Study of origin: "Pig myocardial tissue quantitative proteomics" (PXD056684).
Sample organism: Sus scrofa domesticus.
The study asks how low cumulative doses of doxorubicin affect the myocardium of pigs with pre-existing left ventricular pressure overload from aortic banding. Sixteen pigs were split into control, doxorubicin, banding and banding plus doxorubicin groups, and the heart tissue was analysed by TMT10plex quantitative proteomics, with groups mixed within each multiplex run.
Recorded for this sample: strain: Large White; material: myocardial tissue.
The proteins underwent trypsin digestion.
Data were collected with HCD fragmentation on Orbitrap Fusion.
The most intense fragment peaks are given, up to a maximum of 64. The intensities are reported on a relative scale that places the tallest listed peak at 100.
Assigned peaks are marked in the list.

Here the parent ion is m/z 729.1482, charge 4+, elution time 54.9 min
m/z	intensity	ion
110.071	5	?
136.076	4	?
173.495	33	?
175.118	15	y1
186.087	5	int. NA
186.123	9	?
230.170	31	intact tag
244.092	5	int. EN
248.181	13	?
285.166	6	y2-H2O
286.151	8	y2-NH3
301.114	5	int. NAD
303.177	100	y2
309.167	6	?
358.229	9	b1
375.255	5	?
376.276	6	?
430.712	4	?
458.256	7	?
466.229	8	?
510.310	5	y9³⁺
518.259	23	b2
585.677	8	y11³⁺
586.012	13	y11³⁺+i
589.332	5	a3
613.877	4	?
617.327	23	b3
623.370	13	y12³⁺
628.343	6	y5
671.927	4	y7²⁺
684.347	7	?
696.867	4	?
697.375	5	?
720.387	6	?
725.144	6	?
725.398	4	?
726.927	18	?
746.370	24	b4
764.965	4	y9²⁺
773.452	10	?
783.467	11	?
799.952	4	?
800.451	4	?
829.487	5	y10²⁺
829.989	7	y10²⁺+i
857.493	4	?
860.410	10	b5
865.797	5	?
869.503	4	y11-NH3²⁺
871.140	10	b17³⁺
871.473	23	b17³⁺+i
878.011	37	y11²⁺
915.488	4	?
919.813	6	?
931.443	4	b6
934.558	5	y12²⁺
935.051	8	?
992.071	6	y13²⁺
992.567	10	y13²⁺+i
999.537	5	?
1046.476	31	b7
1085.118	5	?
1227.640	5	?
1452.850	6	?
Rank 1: [+229.1629]-QC[+57.0215]VENADLPEGEK[+229.1629]K[+229.1629]PIDQR
Est. probability: 99%
Mods: a TMT 6/10/11-plex tag on the N-terminus, carbamidomethylation on C2, a TMT 6/10/11-plex tag on K13 and a TMT 6/10/11-plex tag on K14; Monoisotopic mass: 2912.5634 Da; Precursor error: +0.1 ppm; Bonds covered: 14 of 18; Taxon: Sus scrofa; Precursor neutral mass: 2912.564 Da; Residues the ladder does not order: G11-E12, P15-D17